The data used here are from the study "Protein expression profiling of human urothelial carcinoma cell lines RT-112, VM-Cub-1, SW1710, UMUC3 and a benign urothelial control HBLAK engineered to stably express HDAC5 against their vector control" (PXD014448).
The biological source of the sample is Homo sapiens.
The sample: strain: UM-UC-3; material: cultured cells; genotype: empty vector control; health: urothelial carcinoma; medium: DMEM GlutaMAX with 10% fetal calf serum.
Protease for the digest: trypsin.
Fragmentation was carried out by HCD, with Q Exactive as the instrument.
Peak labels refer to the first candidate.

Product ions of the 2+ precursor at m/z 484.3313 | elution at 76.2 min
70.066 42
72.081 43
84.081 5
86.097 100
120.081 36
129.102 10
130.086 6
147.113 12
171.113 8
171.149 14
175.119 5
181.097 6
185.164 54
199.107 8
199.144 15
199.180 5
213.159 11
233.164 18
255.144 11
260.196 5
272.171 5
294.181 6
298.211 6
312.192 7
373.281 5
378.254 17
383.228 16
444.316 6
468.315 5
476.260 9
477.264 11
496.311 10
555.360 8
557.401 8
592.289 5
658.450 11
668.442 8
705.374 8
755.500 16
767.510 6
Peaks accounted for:
y1 +K 147.113
y2 +L 260.196
y3 +L 373.281
y4 +A 444.316
y5 +L 557.401
y6 +T 658.450
y7 +P 755.500
y7^2 378.254
b2 +VI 213.159
y1-H2O 129.102
y1-NH3 130.086
a2 185.164
int. PT-CO 171.113
int. PT-H2O 181.097
int. PT 199.107
int. IPT-H2O 294.181
int. LAL 298.211
int. IPT 312.192
int. PTLA 383.228
int. PTLAL 496.311
imm P 70.066
imm V 72.081
imm K-NH3 84.081
imm L/I 86.097
Candidate: VIPTLALLK, 99%
Mods: none | Monoisotopic mass: 966.6478 Da | Share of listed intensity explained: 71% | Cleavages seen: 7 of 8 | Neutral mass: 966.648 Da